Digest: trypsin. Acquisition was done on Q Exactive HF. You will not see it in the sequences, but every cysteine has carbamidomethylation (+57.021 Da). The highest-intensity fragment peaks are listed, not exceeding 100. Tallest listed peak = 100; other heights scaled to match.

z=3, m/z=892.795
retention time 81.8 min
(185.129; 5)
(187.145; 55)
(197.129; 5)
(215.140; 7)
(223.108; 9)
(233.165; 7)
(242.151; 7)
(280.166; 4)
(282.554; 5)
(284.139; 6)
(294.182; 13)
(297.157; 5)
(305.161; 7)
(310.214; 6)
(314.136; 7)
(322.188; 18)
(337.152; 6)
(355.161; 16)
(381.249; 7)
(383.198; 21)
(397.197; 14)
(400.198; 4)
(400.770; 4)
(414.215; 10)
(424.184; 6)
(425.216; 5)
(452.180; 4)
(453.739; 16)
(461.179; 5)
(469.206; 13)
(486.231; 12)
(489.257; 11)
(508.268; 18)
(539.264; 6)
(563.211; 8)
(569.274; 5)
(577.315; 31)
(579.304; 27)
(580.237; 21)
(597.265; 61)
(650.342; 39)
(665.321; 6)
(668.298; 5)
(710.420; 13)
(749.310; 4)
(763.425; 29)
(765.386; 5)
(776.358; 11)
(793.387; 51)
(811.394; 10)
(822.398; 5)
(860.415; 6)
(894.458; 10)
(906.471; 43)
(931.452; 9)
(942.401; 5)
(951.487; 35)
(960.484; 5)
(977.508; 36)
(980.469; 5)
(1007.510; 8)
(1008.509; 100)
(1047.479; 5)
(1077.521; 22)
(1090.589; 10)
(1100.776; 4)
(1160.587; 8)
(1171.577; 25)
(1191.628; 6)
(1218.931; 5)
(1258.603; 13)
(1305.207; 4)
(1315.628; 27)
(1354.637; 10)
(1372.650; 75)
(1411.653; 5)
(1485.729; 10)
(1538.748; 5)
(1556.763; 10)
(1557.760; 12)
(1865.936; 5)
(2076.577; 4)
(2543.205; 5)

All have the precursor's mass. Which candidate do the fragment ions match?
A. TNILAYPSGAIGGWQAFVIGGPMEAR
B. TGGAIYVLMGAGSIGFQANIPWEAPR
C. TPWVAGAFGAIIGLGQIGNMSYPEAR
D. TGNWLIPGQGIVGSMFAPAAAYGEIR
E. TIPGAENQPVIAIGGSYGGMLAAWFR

Answer: E
Match counts for b and y ions: 0 for A, 2 for B, 1 for C, 0 for D and 18 for E.

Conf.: secure, 99%
Fragment annotation:
185.129: int(IA)
187.145: a2
197.129: b2-18
215.140: b2
242.151: int(AIG)
294.182: b3-18
305.161: y2-17
310.214: int(PVI)
322.188: y2
355.161: int(PGAE)
381.249: int(PVIA)
469.206: int(ENQP)
508.268: y3
579.304: y4
597.265: int(PGAENQ)
650.342: y5
665.321: b7-18
763.425: y6
793.387: b8-18
811.394: b8
894.458: y7
951.487: y8
1007.510: b10
1008.509: y9
1171.577: y10
1191.628: b12
1258.603: y11
1315.628: y12
1354.637: y13-18
1372.650: y13
1485.729: y14
1538.748: y15-18
1556.763: y15
1557.760: y15 isotope